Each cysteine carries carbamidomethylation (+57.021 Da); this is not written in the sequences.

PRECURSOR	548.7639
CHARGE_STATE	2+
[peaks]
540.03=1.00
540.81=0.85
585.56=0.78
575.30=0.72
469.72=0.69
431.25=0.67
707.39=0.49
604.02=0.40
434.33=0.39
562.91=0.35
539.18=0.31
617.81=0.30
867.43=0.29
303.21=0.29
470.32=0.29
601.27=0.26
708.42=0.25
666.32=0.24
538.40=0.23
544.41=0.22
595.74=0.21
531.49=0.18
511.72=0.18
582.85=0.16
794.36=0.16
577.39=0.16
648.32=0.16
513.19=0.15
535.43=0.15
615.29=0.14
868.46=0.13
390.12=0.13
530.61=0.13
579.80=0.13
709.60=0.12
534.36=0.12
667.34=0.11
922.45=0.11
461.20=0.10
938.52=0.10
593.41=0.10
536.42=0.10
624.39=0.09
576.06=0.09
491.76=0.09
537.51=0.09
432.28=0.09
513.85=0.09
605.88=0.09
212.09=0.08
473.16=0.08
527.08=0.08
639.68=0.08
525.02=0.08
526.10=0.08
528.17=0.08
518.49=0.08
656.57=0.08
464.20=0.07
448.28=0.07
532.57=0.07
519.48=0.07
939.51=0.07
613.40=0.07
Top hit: ASACYLQQR (prob. 99%)
Mods: only the fixed ones
Formula: C45H73N15O15S
Matched intensity: 41%
Backbone bonds with an ion: 7 of 8
Protein match: Uncharacterized protein (CHLRE_09g396438v5, A0A2K3DEL6)
Location: 767-775
Taxon: Chlamydomonas reinhardtii
Precursor neutral mass: 1095.513 Da
Order not shown by the fragments: A1-S2
Ion assignments: 303.21 (y2), 431.25 (y3), 544.41 (y4), 707.39 (y5), 867.43 (y6), 434.33 (y6^2+), 938.52 (y7), 469.72 (y7^2+), 390.12 (b4), 666.32 (b6), 794.36 (b7), 922.45 (b8), 212.09 (b3-H2O), 648.32 (b6-H2O), 540.03 (prec-H2O^2+), 432.28 (y3 isotope), 667.34 (b6 isotope), 708.42 (y5 isotope), 868.46 (y6 isotope), 939.51 (y7 isotope)

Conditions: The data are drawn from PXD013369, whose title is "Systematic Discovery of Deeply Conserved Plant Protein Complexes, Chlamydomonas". Species: Chlamydomonas reinhardtii. Conditions of this sample: run type: fraction series; strain: UTEX 2337 (cell wall-less); material: whole cells; extract: nuclear extract (CelLytic PN kit); method: size exclusion fractionation (BioSep-SEC-s4000), Orbitrap Fusion; fraction: 27. Peptides were generated by digestion with trypsin. Expect fragment mass errors of up to 0.5 m/z.